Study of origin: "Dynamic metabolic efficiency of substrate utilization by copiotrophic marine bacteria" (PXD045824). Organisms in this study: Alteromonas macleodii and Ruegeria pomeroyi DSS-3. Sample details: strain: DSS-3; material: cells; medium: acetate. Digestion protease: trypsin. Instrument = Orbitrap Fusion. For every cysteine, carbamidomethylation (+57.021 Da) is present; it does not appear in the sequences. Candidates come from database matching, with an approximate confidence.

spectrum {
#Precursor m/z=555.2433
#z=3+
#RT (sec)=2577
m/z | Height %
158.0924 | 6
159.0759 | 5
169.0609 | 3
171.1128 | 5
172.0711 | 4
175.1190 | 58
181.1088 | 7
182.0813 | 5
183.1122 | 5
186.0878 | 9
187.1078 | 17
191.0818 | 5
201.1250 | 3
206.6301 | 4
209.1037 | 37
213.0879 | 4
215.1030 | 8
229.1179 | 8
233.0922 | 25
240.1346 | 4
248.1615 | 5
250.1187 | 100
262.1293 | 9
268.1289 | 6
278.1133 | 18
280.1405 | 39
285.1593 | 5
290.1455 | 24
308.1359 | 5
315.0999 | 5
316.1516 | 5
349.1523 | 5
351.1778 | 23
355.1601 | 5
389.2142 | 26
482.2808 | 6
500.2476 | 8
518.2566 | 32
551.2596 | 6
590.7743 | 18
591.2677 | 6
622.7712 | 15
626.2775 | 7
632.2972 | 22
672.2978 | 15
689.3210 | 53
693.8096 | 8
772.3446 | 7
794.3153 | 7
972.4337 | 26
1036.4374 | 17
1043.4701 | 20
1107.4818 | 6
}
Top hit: NYAAHAAEM(+15.99)GNEVDR [confident]
PTMs: oxidation on M9; Formula: C67H102N22O26S; Theoretical neutral mass: 1662.7056 Da; Intensity explained: 80%; Cleavages seen: 11 of 14; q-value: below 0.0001; Protein match: Fumarylacetoacetate hydrolase family protein (SPO3691, Q5LM73); Taxon: Ruegeria pomeroyi; Observed mass: 1662.708 Da
Peaks accounted for: 250.12 a2, 175.12 y1, 689.32 y6, 280.14 int. AAH, 209.10 int. AH, 518.26 y4, 972.43 y9-CH4SO, 389.21 y3, 290.15 y2, 351.18 int. AAHA, 632.30 y5, 1043.47 y10-CH4SO, 590.77 y11-CH4SO 2+, 278.11 b2, 187.11 int. VD-CO, 1036.44 y9, 672.30 y6-NH3, 622.77 y11 2+, 693.81 y13 2+, 215.10 int. VD, 500.25 y4-H2O, 229.12 int. EV, 181.11 int. AH-CO, 1107.48 y10, 158.09 y1-NH3, 349.15 b3, 172.07 int. GN, 201.13 int. EV-CO